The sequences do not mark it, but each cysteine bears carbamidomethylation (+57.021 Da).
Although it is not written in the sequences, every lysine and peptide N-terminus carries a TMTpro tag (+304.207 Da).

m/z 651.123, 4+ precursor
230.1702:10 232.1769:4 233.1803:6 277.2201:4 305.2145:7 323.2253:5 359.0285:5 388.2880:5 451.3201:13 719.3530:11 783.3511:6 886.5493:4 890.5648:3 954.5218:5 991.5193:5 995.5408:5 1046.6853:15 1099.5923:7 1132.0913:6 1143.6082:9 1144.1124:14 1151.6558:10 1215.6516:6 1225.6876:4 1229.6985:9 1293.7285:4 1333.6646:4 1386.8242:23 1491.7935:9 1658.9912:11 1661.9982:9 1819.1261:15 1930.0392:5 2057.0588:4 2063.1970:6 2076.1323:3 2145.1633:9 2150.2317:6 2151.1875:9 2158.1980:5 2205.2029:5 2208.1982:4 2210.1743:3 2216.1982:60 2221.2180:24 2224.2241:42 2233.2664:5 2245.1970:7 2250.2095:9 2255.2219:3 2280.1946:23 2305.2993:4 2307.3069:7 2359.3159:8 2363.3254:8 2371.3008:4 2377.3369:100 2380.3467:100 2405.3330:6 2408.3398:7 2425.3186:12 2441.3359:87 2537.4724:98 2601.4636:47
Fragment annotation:
305.2145 whole tag
451.3201 y(1)+
719.3530 b(4)-CH4SO+
783.3511 b(4)+
1046.6853 y(3)+
1151.6558 b(5)-CH4SO+
1215.6516 b(5)+
1386.8242 y(6)+
1491.7935 b(8)-CH4SO+
1819.1261 y(7)+
2063.1970 y(9)+
2150.2317 y(10)+
2601.4636 p+
Shortlist:
- M(+15.99)SEDKPQDYKK (confidence 90%)
Mods: oxidation on M1
Chemical formula: C90[13C]28H193N19[15N]8O34S
Calculated mass: 2600.4626 Da
Protein: Catenin beta-1 (Ctnnb1, Q9WU82)
Order not shown by the fragments: E3-D4, P6-D8, Y9-K10

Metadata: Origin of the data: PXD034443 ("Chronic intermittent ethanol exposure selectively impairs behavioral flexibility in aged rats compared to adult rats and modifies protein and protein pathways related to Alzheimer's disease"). The sample originates from Rattus norvegicus. Sample details: material: hippocampus; time: aged (70 weeks old at start); tmt mix: ethanol gavage and water gavage rats; fraction: 7. Proteolysis: trypsin. Acquisition was done on Q Exactive HF.